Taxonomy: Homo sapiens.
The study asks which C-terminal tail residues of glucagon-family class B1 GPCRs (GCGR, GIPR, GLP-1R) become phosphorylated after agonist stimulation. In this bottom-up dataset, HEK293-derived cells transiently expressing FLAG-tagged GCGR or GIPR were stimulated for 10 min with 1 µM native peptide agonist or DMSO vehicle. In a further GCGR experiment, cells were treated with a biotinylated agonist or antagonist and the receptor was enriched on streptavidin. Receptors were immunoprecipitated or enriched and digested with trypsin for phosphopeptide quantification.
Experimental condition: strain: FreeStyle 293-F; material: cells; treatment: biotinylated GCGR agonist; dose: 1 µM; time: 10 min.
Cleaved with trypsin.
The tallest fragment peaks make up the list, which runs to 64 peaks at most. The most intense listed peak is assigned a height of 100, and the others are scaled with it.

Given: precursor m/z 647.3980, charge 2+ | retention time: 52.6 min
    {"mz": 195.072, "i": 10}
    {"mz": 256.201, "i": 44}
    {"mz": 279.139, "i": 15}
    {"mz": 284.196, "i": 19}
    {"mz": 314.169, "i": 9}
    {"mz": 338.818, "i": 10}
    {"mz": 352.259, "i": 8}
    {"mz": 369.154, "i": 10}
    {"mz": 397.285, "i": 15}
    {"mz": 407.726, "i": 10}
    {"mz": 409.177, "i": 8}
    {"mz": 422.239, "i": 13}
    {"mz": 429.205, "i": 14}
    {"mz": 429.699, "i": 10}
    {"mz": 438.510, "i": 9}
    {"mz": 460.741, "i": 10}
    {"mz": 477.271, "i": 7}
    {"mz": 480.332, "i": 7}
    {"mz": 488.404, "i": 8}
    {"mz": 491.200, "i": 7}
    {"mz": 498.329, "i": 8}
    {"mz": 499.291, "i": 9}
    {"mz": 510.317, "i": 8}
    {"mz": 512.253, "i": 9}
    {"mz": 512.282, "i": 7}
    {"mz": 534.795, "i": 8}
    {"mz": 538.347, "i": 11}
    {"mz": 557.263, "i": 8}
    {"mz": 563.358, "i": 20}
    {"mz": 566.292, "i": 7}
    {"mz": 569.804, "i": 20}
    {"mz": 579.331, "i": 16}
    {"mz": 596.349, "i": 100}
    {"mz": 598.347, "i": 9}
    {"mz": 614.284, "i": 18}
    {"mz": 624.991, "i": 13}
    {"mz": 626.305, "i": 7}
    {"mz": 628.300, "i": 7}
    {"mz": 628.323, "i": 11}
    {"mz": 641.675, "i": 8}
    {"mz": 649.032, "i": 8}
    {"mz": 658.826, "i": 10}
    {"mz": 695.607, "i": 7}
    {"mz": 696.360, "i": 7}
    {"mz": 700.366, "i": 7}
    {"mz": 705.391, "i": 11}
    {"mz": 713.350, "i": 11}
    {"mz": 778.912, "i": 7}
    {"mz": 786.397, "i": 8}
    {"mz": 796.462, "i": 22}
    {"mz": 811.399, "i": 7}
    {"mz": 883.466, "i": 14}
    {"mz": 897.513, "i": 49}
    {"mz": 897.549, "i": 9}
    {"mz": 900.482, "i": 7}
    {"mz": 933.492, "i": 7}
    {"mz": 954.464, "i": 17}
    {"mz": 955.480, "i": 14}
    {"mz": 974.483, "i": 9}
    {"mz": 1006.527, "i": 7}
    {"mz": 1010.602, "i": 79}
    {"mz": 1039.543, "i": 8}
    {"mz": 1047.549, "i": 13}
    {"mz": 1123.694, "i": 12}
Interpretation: [+57.0215]-ILITTVPPNLR - probable
Modifications: carbamidomethylation on the N-terminus | Chemical formula: C59H104N16O16 | Intensity explained: 43% | Bond coverage: 6 of 10 | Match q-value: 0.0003 | Protein: Interleukin enhancer-binding factor 2 (ILF2, Q12905) | Taxon: Homo sapiens | Measured neutral mass: 1292.781 Da | Residues whose order the peaks leave open: T5-V6, P8-R11
Labelled peaks: 499.291 is y4, 596.349 is y5, 796.462 is y7, 897.513 is y8, 1010.602 is y9, 1123.694 is y10, 284.196 is b2, 397.285 is b3, 498.329 is b4, 579.331 is y5-17, 256.201 is a2, 422.239 is internal-PPNL